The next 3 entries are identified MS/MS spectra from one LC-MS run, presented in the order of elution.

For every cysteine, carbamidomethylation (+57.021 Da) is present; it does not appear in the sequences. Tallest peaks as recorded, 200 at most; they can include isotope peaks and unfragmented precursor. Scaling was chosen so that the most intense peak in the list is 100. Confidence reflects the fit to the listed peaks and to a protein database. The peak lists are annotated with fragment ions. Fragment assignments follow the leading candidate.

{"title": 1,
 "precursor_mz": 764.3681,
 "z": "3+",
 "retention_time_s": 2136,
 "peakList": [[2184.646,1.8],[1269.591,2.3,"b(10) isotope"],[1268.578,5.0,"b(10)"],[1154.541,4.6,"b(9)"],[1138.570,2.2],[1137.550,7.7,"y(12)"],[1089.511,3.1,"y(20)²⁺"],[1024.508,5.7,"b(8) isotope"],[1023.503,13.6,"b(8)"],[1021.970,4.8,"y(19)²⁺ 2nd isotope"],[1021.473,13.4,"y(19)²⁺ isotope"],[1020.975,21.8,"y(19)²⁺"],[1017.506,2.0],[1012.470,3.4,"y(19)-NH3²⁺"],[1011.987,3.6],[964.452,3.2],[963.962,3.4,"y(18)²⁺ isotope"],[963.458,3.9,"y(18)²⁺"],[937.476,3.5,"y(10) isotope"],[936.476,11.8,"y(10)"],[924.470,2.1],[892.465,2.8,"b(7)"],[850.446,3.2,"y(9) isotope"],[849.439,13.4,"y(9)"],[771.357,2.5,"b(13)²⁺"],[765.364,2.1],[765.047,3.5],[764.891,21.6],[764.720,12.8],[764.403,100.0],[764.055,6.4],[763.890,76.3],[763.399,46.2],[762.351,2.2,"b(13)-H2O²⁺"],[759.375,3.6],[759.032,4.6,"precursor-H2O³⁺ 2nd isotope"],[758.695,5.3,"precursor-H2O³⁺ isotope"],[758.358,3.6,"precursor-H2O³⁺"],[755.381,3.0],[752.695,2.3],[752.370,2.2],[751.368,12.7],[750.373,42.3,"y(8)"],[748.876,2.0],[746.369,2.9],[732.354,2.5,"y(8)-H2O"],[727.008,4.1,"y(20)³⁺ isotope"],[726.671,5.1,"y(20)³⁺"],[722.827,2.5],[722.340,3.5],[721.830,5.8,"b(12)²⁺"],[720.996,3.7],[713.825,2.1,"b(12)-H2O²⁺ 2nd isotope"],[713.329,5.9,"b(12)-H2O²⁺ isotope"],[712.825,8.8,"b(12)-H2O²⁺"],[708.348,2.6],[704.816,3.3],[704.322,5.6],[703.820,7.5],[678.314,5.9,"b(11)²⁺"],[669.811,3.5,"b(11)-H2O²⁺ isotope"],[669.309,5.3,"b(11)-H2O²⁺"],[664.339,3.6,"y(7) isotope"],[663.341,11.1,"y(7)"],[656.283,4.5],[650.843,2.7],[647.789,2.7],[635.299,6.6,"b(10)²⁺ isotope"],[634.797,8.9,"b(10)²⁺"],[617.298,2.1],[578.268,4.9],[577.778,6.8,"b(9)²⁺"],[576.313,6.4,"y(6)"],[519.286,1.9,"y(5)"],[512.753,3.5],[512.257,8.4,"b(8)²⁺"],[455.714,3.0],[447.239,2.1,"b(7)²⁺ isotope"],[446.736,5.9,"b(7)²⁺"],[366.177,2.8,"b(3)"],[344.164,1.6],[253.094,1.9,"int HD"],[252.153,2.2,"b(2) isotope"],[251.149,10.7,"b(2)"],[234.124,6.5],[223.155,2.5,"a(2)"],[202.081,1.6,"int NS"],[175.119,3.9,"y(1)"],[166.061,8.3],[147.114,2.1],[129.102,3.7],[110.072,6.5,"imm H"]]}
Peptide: IHDLREQMMNSSVSSGSGSLR
Match probability: 99%
Alternative assignments: none in contention
Protein: Disks large homolog 1 (Dlg1, Q811D0)
Observed mass: 2290.082 Da
Residues whose order the peaks leave open: L4-Q7, S17-L20

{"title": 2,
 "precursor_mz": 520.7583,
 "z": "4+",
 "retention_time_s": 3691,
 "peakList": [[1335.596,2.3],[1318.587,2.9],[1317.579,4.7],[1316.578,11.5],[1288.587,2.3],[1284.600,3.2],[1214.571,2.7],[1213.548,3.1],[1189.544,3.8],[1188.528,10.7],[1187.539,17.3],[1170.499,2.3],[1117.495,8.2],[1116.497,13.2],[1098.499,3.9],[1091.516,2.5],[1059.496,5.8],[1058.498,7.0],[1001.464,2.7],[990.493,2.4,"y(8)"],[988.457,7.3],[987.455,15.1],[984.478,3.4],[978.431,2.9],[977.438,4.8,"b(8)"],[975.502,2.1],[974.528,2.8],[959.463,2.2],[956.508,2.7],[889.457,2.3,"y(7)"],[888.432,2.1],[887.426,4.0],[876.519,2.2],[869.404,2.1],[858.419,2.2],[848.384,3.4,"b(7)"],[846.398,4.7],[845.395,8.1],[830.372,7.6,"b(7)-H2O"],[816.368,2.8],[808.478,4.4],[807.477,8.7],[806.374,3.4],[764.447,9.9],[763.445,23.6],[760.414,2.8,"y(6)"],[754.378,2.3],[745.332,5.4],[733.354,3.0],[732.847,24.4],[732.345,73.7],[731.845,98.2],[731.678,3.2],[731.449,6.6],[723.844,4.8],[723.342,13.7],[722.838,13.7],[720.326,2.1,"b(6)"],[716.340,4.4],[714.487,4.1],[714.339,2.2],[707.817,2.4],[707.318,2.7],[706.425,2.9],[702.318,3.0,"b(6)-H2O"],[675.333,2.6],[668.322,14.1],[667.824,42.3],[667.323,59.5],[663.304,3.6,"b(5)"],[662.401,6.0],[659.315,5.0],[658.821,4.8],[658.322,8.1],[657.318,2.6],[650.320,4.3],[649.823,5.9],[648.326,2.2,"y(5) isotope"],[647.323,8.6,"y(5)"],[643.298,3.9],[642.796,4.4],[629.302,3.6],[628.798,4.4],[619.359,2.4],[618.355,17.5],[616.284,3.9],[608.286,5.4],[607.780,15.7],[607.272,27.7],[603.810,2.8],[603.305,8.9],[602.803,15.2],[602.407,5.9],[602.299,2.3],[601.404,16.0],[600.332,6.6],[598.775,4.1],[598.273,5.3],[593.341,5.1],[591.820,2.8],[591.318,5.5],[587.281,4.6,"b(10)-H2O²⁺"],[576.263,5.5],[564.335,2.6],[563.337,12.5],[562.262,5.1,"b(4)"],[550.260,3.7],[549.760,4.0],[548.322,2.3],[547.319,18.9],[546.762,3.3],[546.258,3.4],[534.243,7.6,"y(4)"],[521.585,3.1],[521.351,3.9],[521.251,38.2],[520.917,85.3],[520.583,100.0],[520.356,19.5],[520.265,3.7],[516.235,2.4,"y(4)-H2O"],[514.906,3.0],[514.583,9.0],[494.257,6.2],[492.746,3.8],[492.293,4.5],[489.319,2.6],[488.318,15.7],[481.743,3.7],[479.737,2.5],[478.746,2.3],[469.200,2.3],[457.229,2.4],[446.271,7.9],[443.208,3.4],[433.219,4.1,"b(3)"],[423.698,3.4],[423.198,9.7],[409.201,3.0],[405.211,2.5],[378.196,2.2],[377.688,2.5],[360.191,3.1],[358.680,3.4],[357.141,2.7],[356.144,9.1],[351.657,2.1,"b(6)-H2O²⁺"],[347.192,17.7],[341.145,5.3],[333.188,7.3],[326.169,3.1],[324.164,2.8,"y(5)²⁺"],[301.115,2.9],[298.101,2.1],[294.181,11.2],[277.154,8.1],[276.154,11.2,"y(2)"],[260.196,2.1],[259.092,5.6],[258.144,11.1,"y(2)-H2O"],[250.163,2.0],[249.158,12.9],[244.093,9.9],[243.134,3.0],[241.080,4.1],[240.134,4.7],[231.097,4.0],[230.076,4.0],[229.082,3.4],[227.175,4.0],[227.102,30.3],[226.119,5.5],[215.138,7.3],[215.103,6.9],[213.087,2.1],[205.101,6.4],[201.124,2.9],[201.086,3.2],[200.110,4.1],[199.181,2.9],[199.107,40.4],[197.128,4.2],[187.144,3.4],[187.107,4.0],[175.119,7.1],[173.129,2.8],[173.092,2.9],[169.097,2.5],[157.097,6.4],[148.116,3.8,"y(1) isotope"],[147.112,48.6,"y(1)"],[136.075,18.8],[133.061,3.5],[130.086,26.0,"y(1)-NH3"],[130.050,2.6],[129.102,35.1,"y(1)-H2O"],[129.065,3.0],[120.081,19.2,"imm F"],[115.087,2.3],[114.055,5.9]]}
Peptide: RFEETGQELTELLEEEK
Match probability: 99%
Alternative assignments: none in contention
Protein: ADP-ribosylation factor-like protein 3 (Arl3, Q9WUL7)
Observed mass: 2079.004 Da
Residues whose order the peaks leave open: R1-E3

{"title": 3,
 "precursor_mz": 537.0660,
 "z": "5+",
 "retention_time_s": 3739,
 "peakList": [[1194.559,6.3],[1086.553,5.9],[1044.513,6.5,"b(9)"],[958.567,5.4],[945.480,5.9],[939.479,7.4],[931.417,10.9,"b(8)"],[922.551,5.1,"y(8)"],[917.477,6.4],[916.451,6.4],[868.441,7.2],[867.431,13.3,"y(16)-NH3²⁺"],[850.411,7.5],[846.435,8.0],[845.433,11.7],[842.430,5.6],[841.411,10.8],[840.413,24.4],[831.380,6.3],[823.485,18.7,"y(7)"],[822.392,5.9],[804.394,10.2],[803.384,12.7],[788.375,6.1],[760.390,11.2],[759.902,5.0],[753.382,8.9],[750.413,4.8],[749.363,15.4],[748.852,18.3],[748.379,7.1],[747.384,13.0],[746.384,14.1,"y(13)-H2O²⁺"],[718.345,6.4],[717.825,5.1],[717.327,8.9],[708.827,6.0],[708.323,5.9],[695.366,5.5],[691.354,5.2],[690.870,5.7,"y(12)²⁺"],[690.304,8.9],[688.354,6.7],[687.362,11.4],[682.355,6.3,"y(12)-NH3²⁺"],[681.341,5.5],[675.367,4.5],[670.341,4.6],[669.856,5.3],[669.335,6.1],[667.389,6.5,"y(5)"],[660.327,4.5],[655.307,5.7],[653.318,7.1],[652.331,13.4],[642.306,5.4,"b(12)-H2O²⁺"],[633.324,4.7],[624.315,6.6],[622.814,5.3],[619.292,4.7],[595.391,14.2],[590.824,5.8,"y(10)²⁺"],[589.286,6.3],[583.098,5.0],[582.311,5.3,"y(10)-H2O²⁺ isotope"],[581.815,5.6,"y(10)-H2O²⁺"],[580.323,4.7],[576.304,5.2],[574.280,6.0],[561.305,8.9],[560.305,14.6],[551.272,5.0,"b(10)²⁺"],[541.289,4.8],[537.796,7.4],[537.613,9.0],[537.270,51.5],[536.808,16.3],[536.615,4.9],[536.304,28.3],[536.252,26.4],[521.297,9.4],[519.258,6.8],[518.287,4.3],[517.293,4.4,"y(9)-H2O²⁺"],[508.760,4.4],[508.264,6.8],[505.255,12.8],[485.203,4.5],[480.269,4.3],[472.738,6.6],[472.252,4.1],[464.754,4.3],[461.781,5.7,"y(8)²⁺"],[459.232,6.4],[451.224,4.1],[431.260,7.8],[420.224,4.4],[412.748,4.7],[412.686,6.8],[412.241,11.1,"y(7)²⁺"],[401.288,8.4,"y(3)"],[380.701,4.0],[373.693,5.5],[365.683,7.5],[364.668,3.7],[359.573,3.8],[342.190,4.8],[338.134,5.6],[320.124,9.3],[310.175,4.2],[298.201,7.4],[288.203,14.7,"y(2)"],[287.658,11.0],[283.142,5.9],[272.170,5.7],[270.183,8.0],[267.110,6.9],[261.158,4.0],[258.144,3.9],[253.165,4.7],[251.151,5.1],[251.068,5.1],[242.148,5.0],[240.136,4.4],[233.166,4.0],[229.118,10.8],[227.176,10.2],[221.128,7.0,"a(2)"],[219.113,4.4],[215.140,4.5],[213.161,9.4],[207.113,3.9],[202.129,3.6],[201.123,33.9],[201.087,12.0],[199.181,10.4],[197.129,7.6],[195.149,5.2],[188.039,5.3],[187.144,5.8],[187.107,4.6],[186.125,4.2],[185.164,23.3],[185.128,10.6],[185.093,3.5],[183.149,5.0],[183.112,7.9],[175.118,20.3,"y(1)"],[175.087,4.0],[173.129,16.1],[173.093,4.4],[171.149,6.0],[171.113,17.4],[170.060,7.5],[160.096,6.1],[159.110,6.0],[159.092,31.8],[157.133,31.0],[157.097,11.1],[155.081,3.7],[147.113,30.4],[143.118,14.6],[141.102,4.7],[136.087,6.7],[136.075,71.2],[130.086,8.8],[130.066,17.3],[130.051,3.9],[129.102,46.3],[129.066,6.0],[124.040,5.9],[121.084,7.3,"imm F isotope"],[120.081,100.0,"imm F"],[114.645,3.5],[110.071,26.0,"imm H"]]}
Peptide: TFEHVTSEIGAEEAEEVGVEHLLR
Match probability: 90%
Alternative assignments: none in contention
Observed mass: 2680.294 Da
Residues whose order the peaks leave open: T1-E8, A11-E12, E13-A14, G18-V19, E20-H21
Likely also present: AISSYFVSTMSSSIK, 3+, precursor 536.60. Ions: y(1) 147.11, b(2) 185.13, y(5) 521.30, y(6) 652.33, y(7) 753.38, y(8) 840.41, y(9) 939.48, y(10) 1086.55

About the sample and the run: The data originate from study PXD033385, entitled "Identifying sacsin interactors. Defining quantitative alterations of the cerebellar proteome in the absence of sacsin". The study's record names Homo sapiens and Mus musculus. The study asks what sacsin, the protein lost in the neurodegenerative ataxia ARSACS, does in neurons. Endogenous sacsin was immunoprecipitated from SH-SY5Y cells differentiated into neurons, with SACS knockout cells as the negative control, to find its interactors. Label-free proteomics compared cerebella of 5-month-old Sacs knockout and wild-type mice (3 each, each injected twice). Conditions of this sample: strain: C57BL/6; material: cerebellum; genotype: wild type; extract: whole tissue lysate (8 M urea); method: Orbitrap Exploris 480. Peptides were produced with trypsin as the protease. The method of fragmentation was HCD.